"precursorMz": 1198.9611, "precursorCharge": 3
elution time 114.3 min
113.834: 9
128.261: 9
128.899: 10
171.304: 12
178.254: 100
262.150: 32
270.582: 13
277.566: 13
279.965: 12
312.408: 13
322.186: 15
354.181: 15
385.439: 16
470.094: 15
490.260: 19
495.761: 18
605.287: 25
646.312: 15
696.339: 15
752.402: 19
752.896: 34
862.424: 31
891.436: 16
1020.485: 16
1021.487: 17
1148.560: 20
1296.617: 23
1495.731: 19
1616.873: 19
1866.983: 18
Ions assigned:
262.150	y2
490.260	y4
605.287	y5
862.424	y8
1020.485	y10
1148.560	y11
1495.731	y14
322.186	b3
891.436	b8
495.761	b9++
752.402	b14++
1616.873	b15
696.339	y13-NH3++
1021.487	y10 M+1
Proposed peptide: AHLTDPQQVLETLGLLVGDVSLFQSAGTVDLDSR (good)
Explained intensity: 46%; Measured neutral mass: 3593.861 Da; Order not shown by the fragments: A1-L3, T4-Q8, L10-G14, L16-V20, S21-F23, S25-A26, G27-V29, L31-D32, S33-R34

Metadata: Recorded for this sample: organism: Saccharomyces cerevisiae. Cleaved with trypsin. Fragmentation type: HCD.